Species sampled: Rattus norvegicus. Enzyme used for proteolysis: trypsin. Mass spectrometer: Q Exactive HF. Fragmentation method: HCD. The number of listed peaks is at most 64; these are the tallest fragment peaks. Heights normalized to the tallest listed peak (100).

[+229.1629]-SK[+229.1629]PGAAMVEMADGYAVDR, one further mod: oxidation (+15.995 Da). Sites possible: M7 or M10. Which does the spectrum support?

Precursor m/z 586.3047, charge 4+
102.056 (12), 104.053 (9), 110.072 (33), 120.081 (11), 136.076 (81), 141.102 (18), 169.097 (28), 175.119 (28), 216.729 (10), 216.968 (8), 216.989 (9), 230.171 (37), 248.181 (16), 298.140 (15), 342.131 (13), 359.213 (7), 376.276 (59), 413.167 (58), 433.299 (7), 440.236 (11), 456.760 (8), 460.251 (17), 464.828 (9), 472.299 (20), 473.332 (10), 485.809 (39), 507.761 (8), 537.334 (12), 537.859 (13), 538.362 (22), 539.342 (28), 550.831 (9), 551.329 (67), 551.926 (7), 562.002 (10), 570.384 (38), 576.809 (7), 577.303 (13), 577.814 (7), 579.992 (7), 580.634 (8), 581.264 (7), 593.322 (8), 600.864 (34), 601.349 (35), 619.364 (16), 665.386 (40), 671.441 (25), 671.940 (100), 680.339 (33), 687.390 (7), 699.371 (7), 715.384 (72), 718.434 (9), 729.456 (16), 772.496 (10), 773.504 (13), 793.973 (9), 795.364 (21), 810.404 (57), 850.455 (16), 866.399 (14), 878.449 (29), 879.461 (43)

The observation of b7 2+ at 551.329, b8 2+ at 600.864 and b9 2+ at 665.386 is consistent with M10 and inconsistent with M7. The peptide is [+229.1629]-SK[+229.1629]PGAAMVEM[+15.9949]ADGYAVDR; the site is M10.

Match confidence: 99%
Labelled peaks:
- immonium E, 102.056
- immonium M, 104.053
- immonium Y, 136.076
- y1, 175.119
- whole tag, 230.171
- y4, 460.251
- b6 2+, 485.809
- b7 2+, 551.329
- b8 2+, 600.864
- b9 2+, 665.386
- y6, 680.339
- y7, 795.364
- y8, 866.399